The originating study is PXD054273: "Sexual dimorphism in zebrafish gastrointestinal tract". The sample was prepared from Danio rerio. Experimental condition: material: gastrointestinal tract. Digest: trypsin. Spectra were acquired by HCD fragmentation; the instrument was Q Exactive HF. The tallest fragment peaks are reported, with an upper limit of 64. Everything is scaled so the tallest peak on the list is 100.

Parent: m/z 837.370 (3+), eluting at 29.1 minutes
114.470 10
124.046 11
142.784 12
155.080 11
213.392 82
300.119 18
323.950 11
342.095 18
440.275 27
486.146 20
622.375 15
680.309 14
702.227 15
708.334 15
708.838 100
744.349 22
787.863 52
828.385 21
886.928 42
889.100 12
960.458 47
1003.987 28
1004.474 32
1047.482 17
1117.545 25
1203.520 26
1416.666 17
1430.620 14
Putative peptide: EDDGSSFVVSGAGVEEDSSTDHRK (prob. 0.90)
Modifications: none
Molecular formula: C101H156N30O45
Calculated monoisotopic mass: 2509.0841 Da
Share of listed intensity explained: 45%
Bond coverage: 9 of 23
Observed mass: 2509.088 Da
Order not fixed by the main ion series: E1-G4, G11-A12, G13-V14, E15-D21, H22-K24
Peaks accounted for: 787.863: y15++, 960.458: y18++, 886.928: y17++, 1003.987: y19++, 440.275: y3+, 1203.520: y10+, 744.349: y14++, 828.385: y16-H2O++, 486.146: b5-H2O+, 342.095: b3-H2O+, 1047.482: y20++, 680.309: y12++